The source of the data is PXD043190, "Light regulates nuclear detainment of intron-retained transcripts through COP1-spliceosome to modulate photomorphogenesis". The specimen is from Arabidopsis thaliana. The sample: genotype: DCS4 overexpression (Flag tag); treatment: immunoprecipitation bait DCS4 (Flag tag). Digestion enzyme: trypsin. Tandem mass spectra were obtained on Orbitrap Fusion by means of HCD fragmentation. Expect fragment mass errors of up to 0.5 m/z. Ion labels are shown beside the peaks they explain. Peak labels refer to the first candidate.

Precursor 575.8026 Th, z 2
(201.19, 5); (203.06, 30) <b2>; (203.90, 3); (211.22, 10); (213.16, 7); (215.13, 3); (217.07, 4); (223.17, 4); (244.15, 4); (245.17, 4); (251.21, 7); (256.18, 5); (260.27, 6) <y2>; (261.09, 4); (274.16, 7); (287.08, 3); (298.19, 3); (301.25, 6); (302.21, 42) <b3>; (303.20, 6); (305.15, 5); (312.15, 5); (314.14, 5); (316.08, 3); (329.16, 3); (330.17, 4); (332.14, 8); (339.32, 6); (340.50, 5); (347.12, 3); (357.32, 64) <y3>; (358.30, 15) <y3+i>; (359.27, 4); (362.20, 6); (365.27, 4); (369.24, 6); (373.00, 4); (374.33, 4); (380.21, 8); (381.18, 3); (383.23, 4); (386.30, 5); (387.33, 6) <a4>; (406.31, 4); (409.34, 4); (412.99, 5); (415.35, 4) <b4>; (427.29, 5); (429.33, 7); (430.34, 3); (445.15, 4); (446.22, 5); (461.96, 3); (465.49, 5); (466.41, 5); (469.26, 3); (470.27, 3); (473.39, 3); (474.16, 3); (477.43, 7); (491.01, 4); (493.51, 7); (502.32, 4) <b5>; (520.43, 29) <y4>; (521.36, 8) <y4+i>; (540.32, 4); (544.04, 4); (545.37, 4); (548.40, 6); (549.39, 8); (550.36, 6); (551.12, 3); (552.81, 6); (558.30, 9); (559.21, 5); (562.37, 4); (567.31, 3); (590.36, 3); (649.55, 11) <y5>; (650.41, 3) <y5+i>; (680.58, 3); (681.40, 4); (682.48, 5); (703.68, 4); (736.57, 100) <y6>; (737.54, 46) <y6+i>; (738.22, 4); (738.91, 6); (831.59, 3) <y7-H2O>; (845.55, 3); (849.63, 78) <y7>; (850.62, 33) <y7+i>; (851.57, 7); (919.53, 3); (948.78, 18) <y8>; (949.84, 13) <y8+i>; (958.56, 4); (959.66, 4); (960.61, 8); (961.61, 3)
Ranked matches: {"SDVISEYPLK": 0.99}
Modifications: none
Calculated monoisotopic mass: 1149.5918 Da
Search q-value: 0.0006
From protein: Mannose-1-phosphate guanylyltransferase 1 (CYT1, O22287)
Position in protein: 110-119
Taxon: Arabidopsis thaliana
Measured neutral mass: 1149.591 Da
Stretches of unproven order: S1-D2, L9-K10